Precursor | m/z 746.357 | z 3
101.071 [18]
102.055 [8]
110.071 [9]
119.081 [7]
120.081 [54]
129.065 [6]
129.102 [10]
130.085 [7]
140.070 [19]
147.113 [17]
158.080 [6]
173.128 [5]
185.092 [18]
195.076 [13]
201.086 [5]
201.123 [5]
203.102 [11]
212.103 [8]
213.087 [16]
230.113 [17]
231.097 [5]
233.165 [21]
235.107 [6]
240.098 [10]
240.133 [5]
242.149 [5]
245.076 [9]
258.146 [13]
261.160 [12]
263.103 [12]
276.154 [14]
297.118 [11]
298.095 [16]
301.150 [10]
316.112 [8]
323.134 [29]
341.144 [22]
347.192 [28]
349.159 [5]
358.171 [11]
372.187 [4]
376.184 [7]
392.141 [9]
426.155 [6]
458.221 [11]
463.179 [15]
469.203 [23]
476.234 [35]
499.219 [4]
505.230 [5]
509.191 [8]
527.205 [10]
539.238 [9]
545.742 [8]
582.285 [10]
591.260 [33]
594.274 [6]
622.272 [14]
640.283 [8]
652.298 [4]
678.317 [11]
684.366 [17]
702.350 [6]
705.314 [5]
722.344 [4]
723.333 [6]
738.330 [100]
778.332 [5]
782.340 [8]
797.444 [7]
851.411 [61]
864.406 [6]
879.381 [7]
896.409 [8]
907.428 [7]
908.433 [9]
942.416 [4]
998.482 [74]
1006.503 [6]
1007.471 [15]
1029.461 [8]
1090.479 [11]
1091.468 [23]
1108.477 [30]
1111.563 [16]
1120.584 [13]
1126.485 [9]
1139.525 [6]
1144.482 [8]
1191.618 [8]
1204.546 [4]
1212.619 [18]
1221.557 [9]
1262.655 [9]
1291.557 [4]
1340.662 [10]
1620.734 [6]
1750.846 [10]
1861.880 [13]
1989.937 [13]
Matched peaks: 147.113 y_1+; 276.154 y_2+; 347.192 y_3+; 476.234 y_4+; 591.260 y_5+; 738.330 y_6+; 851.411 y_7+; 998.482 y_8+; 1111.563 y_9+; 1212.619 y_10+; 1340.662 y_11+; 1750.846 y_14+; 231.097 b_2+; 1126.485 b_9+; 129.102 y_1-H2O+; 130.085 y_1-NH3+; 258.146 y_2-H2O+; 458.221 y_4-H2O+; 1620.734 y_13-NH3+; 1861.880 y_15-NH3+; 1989.937 y_16-NH3+; 213.087 b_2-H2O+; 341.144 b_3-H2O+; 469.203 b_4-H2O+; 582.285 b_5-H2O+; 879.381 b_7-H2O+; 1108.477 b_9-H2O+; 1221.557 b_10-H2O+; 102.055 a_1+; 203.102 a_2+; 201.086 int(EA); 212.103 int(TQ-H2O); 230.113 int(TQ); 233.165 int(LF-CO); 235.107 int(FD-CO); 242.149 int(QL); 245.076 int(DE); 261.160 int(LF); 263.103 int(FD); 298.095 int(C[+57.0215]H); 316.112 int(DEA); 358.171 int(TQQ); 376.184 int(IFD); 426.155 int(C[+57.0215]HQ); 463.179 int(FDEA); 505.230 int(IFDE); 527.205 int(C[+57.0215]HQT); 539.238 int(QLC[+57.0215]H); 101.071 Imm-Q; 110.071 Imm-H; 120.081 Imm-F
Suggested sequence: ETQQLC[+57.0215]HQTLFIFDEAEK (high)
Calculated monoisotopic mass: 2236.0470 Da
Explained intensity: 67%
Bond coverage: 13 of 17

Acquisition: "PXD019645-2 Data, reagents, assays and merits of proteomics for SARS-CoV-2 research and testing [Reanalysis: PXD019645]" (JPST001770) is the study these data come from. The study provides deep-scale proteomes of cell lines used in SARS-CoV-2 research (Calu-3, Caco-2, ACE2-transfected A549 and Vero E6) and follows proteome changes in Vero E6 cells on viral infection. It also builds spectral libraries for DIA and PRM assays of SARS-CoV-2 proteins. The sample was digested using trypsin. Instrument for these spectra: Orbitrap Fusion Lumos.